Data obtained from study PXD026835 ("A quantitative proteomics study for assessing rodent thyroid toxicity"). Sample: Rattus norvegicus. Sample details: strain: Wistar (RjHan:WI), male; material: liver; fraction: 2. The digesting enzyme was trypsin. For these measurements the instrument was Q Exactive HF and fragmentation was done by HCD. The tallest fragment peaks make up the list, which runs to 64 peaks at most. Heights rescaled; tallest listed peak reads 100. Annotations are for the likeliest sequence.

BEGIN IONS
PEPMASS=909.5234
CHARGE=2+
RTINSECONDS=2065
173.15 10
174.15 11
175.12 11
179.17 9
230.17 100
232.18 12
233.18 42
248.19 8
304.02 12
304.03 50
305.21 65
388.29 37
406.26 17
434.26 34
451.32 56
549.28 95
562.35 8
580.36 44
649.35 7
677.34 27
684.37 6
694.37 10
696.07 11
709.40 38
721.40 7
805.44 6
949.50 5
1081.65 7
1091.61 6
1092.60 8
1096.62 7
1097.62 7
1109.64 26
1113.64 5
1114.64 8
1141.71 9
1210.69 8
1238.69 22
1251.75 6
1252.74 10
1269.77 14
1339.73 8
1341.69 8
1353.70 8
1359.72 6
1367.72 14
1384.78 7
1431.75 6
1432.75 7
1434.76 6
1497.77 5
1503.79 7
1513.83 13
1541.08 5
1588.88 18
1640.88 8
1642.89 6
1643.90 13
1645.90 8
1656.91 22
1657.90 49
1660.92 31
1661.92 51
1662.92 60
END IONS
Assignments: y1 (451.32); y2 (580.36); y3 (709.40); y4 (1141.71); y5 (1269.77); y6 (1384.78); b1 (434.26); b2 (549.28); b3 (677.34); b4 (1109.64); b5 (1238.69); b6 (1367.72); b6^2 (684.37); y2-H2O (562.35); y5-H2O (1251.75); y5-NH3 (1252.74); a1 (406.26); a3 (649.35); a4 (1081.65); a5 (1210.69); a6 (1339.73); internal-DQK[+304.2071]E (805.44); tag ion (305.21)
Peptide: [+304.2071]-EDQK[+304.2071]EEK[+304.2071], very high
Modified residues: a TMTpro tag on the N-terminus, a TMTpro tag on K4 and a TMTpro tag on K7
Calculated monoisotopic mass: 1817.0352 Da
Precursor error: -1.6 ppm
Explained intensity: 43%
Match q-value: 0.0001
Precursor neutral mass: 1817.032 Da